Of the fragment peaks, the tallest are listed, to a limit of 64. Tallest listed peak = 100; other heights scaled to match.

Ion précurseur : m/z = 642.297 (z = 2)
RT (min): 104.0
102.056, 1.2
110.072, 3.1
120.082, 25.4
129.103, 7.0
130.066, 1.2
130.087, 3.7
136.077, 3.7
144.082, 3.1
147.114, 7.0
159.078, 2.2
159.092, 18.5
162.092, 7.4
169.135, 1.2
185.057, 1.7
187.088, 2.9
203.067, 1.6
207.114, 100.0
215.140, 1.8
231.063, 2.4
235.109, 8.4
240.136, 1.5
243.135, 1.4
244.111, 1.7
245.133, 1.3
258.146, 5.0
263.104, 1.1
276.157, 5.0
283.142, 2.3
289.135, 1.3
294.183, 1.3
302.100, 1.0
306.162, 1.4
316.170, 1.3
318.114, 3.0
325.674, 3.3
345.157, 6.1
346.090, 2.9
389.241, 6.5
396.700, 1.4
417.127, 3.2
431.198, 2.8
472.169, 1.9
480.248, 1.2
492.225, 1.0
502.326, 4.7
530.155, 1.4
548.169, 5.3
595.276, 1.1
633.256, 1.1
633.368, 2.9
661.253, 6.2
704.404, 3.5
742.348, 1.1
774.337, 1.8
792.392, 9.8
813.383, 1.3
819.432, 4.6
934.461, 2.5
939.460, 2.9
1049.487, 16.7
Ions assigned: 147.114 y1 +K, 276.157 y2 +E, 389.241 y3 +I, 502.326 y4 +L, 633.368 y5 +M, 704.404 y6 +A, 819.432 y7 +D, 934.461 y8 +D, 1049.487 y9 +N(deam), 235.109 b2 +SF, 129.103 y1-H2O, 130.087 y1-NH3, 258.146 y2-H2O, 207.114 a2, 203.067 internal N(deam)D-CO, 215.140 internal IE-CO, 231.063 internal N(deam)D, 243.135 internal IE, 245.133 internal ML, 263.104 internal FN(deam), 302.100 internal DDA, 316.170 internal AML, 318.114 internal DAM, 346.090 internal N(deam)DD, 417.127 internal N(deam)DDA, 431.198 internal DAML, 102.056 imm E, 120.082 imm F
Possible sequences:
1. SFN(deam)DDAMLIEK	confident
PTMs: deamidation on N3
Formula: C55H86N12O21S
Backbone bonds with an ion: 9 of 10
Organism: Homo sapiens
Observed mass: 1282.579 Da

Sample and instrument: The biological source of the sample is Homo sapiens. Conditions of this sample: method: Q Exactive, LC-MS/MS. Digest: trypsin. For these spectra the fragmentation method was HCD.